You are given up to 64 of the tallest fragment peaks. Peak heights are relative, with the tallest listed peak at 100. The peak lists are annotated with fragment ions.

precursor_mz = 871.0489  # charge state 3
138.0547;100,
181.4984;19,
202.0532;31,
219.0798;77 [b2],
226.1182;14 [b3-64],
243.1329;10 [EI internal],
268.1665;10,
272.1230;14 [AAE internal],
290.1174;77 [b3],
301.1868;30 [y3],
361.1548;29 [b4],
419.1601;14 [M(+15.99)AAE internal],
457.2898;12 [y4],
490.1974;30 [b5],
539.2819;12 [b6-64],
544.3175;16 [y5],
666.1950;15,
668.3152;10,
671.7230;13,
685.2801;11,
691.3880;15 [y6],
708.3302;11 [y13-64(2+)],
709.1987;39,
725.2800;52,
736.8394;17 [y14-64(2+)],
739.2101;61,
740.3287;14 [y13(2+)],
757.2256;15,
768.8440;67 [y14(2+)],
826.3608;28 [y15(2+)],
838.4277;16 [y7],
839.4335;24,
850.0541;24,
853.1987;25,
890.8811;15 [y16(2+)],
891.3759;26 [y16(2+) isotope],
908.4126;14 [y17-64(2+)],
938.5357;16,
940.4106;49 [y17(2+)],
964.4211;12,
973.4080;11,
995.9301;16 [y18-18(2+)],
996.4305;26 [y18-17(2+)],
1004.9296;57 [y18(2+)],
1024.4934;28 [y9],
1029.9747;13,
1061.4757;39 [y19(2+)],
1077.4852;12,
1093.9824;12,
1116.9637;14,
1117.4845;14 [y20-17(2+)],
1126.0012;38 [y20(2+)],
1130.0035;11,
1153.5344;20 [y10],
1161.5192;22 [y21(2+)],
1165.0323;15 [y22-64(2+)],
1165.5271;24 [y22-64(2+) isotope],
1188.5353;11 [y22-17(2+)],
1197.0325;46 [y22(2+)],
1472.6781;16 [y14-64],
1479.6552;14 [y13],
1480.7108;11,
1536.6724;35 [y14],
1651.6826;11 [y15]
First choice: AM(+15.99)AAEIEVEDGPNDEGEM(+15.99)FSRPGK (0.99)
Modified residues: oxidation on M2 and oxidation on M18 | Error: +1.3 ppm | Explained intensity: 65% | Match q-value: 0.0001 | Observed mass: 2610.125 Da | Stretches of unproven order: A1-M2, P12-D14, G16-E17, P22-K24

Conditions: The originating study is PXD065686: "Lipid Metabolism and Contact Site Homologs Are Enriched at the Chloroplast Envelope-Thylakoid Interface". Biological source: Lathyrus oleraceus. Proteolysis: trypsin. Tandem mass spectra were obtained on Orbitrap Eclipse.